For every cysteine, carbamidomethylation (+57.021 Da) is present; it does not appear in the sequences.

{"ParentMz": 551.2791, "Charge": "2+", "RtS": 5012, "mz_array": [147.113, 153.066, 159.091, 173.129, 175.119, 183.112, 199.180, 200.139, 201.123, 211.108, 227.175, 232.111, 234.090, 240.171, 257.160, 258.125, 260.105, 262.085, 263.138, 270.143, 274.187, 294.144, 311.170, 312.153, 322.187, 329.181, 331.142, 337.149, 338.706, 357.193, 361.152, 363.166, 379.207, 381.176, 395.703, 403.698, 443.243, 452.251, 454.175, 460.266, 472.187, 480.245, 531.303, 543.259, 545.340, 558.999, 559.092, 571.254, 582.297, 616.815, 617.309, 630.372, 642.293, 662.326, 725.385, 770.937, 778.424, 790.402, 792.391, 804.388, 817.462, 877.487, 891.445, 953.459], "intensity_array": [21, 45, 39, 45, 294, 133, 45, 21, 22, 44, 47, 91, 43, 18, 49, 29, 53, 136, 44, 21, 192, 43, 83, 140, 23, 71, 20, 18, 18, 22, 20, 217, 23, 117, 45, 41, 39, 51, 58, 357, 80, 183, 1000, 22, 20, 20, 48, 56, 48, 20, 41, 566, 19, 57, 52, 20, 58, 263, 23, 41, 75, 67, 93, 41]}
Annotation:
- y1+ +R, 175.119
- y2+ +V, 274.187
- y3+ +W, 460.266
- y4+ +A, 531.303
- y5+ +V, 630.372
- y6+ +C, 790.402
- y6++, 395.703
- y7+ +T, 891.445
- b2+ +[Gln->pyro-Glu]-QV, 211.108
- b3+ +T, 312.153
- b4+ +C, 472.187
- b5+ +V, 571.254
- b6+ +A, 642.293
- y2-NH3+, 257.160
- y3-NH3+, 443.243
- b3-H2O+, 294.144
- b4-H2O+, 454.175
- a2+, 183.112
- a5+, 543.259
- VT-CO internal, 173.129
- VT internal, 201.123
- CV-CO internal, 232.111
- TC-CO internal, 234.090
- AW internal, 258.125
- CV internal, 260.105
- TC internal, 262.085
- CVA internal, 331.142
- VAW internal, 357.193
- VTC internal, 361.152
- Imm-W, 159.091
Suggested sequence: [Gln->pyro-Glu]-QVTCVAWVR, 99%
Modifications: cyclisation to pyroglutamate on the N-terminus | Calculated mass: 1100.5437 Da | Source protein: Periodic tryptophan protein 1 homolog (PWP1, Q13610) | Precursor neutral mass: 1100.544 Da | Order not shown by the fragments: Q1-V2

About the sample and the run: The specimen is from Homo sapiens. Conditions of this sample: strain: NB4; material: cells; medium: RPMI-1640; method: label-free nanoLC-MS/MS, Q Exactive, Top10 HCD. Peptides were produced with trypsin as the protease. Fragmentation was carried out by HCD.